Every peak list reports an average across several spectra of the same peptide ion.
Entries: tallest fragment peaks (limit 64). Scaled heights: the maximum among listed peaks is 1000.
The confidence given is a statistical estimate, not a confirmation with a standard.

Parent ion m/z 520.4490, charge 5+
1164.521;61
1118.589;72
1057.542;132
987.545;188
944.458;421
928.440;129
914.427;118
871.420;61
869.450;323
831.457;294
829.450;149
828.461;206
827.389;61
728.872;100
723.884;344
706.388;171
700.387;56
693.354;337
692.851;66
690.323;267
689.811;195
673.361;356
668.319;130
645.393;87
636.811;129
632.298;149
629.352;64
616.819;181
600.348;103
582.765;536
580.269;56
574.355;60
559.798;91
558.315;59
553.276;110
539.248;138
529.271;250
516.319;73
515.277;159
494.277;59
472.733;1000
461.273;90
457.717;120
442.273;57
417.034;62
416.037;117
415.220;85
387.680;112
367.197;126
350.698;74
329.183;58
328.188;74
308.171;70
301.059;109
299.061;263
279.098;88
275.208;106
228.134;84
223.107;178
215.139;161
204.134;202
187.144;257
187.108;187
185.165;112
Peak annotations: 187.108 is y2-NH3, 204.134 is y2, 279.098 is int. YD, 308.171 is b3, 350.698 is b7(2+), 367.197 is y3, 415.220 is b8(2+), 457.717 is y7(2+), 472.733 is b9(2+), 529.271 is b10(2+), 539.248 is y8(2+), 553.276 is y4, 558.315 is b5, 582.765 is y9(2+), 629.352 is b6, 632.298 is y10(2+), 668.319 is b12(2+), 689.811 is y11(2+), 690.323 is y11(2+) isotope, 700.387 is b7, 827.389 is y6, 914.427 is y7, 944.458 is b9, 1057.542 is b10, 1164.521 is y9
Top hit: GLHIHAAEDLYDVSYSHHWYGK, 99%
PTMs: none
Matched intensity: 45%
Bonds covered: 16 of 21
Protein match: Putative aminohydrolase SsnA (ssnA, Q46812)
Location: 223-244
Order not shown by the fragments: G1-H3, I4-H5, G21-K22

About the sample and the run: Species: Escherichia coli. Fragmentation mode: HCD.